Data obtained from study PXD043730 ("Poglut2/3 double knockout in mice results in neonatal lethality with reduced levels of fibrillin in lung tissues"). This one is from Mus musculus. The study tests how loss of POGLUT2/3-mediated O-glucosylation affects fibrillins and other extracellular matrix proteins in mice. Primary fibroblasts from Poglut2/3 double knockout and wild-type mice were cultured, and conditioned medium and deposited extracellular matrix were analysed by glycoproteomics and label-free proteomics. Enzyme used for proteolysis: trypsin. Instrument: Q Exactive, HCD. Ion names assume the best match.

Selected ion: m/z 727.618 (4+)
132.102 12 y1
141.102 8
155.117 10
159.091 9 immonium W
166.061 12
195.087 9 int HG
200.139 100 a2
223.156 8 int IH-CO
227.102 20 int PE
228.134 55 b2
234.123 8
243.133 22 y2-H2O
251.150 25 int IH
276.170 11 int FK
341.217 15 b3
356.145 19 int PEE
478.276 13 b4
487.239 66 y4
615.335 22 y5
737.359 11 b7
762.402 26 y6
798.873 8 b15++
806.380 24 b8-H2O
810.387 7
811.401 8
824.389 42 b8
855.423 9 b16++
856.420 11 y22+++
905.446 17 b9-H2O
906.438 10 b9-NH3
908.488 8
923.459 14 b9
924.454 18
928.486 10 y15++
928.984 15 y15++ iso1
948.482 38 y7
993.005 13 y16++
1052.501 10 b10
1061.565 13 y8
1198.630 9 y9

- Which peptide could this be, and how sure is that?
  NIIHGSDSVESAEKEIHLWFKPEEL, 0.99

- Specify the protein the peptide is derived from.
  Nucleoside diphosphate kinase B (Nme2, Q01768), residues 115 to 139 (not unique: other genes encoding it, 1).

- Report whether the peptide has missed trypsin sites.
  Yes, 1: after K14.